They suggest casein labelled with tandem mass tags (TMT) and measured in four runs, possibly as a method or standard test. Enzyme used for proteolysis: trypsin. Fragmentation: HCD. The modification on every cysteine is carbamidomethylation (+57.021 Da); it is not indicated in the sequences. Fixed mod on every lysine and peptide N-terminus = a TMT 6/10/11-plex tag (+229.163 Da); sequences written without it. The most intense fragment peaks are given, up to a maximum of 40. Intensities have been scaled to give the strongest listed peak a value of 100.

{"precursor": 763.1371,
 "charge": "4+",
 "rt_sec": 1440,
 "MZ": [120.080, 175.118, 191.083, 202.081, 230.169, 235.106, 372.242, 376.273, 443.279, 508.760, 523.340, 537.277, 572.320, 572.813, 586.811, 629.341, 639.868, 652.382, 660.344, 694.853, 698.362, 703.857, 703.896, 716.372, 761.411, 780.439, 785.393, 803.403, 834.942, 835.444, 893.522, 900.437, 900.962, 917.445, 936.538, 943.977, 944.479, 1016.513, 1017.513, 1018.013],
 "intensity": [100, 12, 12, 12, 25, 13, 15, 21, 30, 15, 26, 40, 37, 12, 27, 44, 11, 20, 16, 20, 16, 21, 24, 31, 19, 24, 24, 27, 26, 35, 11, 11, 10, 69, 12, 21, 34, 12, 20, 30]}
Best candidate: RAAAEGSSNVFSMFDQTQIQEFK
Estimated confidence: very likely, 90%
Monoisotopic mass: 3048.5381 Da | Error: -6.1 ppm | Explained intensity: 36% | Cleavages seen: 9 of 22 | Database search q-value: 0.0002 | Measured neutral mass: 3048.519 Da | Residues whose order the peaks leave open: R1-N9, M13-Q18
Assigned peaks:
120.080,F immonium
230.169,intact tag
376.273,y1
523.340,y2
537.277,b9++
586.811,b10++
652.382,y3
660.344,b11++
694.853,b12-H2O++
703.857,b12++
780.439,y4
893.522,y5